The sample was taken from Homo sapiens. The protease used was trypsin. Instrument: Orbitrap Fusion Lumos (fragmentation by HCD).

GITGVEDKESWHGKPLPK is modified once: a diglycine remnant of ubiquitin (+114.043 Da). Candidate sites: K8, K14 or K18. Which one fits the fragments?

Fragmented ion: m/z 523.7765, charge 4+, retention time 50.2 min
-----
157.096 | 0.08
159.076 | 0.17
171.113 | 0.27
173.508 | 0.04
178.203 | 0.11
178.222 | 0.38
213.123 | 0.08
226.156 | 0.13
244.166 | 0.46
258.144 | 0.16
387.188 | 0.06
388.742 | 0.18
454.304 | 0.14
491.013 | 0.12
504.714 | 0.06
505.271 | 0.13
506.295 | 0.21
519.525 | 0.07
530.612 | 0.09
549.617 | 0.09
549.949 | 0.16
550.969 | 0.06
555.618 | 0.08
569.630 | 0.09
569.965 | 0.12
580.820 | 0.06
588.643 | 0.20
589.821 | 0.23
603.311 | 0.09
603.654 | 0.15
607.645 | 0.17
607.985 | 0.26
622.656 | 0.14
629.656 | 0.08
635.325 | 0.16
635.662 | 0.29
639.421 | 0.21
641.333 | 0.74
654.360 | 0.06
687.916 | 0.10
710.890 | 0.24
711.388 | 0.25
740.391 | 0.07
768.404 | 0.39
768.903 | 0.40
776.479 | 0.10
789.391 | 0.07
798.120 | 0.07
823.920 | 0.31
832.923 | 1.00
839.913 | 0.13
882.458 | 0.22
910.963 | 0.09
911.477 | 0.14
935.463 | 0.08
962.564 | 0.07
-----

The fragment evidence, y7^2+ at 388.742, y10^2+ at 589.821 and y6 at 639.421, agrees with K8 but not with K14. Take y7^2+ at 388.742, y10^2+ at 589.821 and y6 at 639.421: this evidence fits K8 and not K18. The residue carrying it is K8: GITGVEDK(+114.04)ESWHGKPLPK.

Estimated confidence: 0.99
Ion assignments:
157.096 internal GV
159.076 internal TG
171.113 b2
226.156 y2-18
244.166 y2
258.144 internal TGV
387.188 internal TGVE
388.742 y7^2+
454.304 y4
519.525 parent-17^4+
555.618 y13^3+
580.820 y10-18^2+
588.643 y14^3+
589.821 y10^2+
607.645 y15^3+
607.985 y15^3+ iso1
639.421 y6
641.333 y16^3+
710.890 y11^2+
711.388 y11^2+ iso1
768.404 y12^2+
768.903 y12^2+ iso1
776.479 y7
823.920 y13-18^2+
832.923 y13^2+
882.458 y14^2+
910.963 y15^2+
962.564 y8